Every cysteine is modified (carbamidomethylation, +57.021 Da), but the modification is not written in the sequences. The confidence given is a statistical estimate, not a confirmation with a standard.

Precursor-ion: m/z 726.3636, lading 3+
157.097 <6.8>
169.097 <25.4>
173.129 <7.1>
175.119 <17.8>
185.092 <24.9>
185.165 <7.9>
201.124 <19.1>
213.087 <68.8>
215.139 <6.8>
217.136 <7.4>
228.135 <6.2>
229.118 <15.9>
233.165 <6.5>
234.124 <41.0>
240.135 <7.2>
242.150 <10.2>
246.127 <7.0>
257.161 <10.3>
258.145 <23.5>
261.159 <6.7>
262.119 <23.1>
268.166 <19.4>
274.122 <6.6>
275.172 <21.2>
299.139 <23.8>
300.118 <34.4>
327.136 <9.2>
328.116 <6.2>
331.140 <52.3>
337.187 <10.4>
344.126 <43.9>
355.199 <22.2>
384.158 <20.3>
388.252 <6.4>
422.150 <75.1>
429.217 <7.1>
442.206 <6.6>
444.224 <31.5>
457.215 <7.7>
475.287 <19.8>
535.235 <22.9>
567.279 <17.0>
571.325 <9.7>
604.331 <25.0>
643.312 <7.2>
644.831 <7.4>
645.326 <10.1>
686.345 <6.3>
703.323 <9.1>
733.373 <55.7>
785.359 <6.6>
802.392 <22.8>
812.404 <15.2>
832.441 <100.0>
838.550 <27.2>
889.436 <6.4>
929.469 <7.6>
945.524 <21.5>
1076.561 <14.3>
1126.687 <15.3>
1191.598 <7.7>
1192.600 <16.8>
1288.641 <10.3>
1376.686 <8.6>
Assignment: NFCLPAVSPDMIVEESLQK - secure
PTMs: only the fixed ones | Precursor error: +6.7 ppm | Matched intensity: 70% | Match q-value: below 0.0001
What each peak is: 275.172 -> y2, 388.252 -> y3, 475.287 -> y4, 604.331 -> y5, 733.373 -> y6, 832.441 -> y7, 945.524 -> y8, 1076.561 -> y9, 1191.598 -> y10, 1288.641 -> y11, 644.831 -> y11^2+, 262.119 -> b2, 422.150 -> b3, 535.235 -> b4, 703.323 -> b6, 802.392 -> b7, 257.161 -> y2-H2O, 258.145 -> y2-NH3, 785.359 -> b7-NH3, 234.124 -> a2, 157.097 -> internal-SP-CO, 169.097 -> internal-PA, 173.129 -> internal-SL-CO, 185.092 -> internal-SP, 201.124 -> internal-SL, 213.087 -> internal-PD, 229.118 -> internal-VE, 242.150 -> internal-LQ, 246.127 -> internal-CL-CO, 268.166 -> internal-PAV, 274.122 -> internal-CL, 300.118 -> internal-SPD, 344.126 -> internal-PDM, 355.199 -> internal-PAVS, 567.279 -> internal-PAVSPD

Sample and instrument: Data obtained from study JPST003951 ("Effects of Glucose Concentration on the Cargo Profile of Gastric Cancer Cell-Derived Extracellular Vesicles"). The analysed material came from Mus musculus. EVs isolated from conditioned media of GAN-KP cells; proteins analysed by LC-MS/MS on a Q Exactive and searched against SwissProt Mus musculus. Sample conditions: strain: GAN-KP gastric cancer cells; material: extracellular vesicles from conditioned medium. Digest: trypsin. The data come from Q Exactive.